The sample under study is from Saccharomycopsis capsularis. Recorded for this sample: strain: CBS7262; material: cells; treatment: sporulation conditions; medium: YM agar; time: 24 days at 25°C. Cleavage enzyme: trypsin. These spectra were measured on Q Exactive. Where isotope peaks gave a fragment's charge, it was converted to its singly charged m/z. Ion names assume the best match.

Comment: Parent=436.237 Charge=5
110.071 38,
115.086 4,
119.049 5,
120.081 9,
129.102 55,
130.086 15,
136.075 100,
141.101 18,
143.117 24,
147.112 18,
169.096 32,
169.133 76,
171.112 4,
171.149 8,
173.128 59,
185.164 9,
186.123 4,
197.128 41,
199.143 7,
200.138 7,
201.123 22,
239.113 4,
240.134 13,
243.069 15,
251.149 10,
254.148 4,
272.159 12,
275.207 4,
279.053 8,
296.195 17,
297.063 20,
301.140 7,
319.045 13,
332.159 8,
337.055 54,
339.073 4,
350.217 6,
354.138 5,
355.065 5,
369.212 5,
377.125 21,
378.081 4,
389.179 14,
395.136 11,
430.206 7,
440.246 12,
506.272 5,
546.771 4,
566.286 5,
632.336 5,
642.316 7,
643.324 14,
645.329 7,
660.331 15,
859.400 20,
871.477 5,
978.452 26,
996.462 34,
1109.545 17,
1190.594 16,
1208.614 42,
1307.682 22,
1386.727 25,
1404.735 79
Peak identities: none
First choice: not identified
Precursor neutral mass: 2176.149 Da